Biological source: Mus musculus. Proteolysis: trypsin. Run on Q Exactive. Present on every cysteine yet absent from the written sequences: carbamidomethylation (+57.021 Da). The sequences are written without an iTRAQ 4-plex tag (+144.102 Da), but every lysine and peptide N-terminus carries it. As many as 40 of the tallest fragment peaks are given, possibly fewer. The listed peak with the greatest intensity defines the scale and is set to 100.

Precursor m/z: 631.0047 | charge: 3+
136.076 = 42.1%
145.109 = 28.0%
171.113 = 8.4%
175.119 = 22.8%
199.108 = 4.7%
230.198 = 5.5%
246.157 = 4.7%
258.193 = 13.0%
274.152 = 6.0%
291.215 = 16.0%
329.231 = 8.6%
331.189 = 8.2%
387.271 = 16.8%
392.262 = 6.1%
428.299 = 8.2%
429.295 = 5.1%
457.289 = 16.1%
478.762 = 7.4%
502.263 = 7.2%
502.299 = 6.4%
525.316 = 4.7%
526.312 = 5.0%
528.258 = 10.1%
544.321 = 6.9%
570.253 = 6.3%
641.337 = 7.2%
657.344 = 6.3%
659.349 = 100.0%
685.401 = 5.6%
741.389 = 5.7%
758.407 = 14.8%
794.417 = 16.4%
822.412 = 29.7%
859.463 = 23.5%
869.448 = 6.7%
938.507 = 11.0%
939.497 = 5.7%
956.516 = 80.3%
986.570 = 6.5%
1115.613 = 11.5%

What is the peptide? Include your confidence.
IAQSDYIPTQQDVLR
ID confidence: very high
Not ruled out: n/a

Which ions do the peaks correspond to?
mz,ion
136.076,imm(Y)
145.109,cleaved tag
171.113,int PT-CO
175.119,y1
199.108,int PT
230.198,a1
258.193,b1
329.231,b2
387.271,y3
429.295,a3
457.289,b3
478.762,y8++
502.299,y4
526.312,b4-H2O
544.321,b4
570.253,int PTQQD
641.337,b5-H2O
659.349,b5
741.389,y6-NH3
794.417,a6
822.412,b6
859.463,y7
938.507,y8-H2O
939.497,y8-NH3
956.516,y8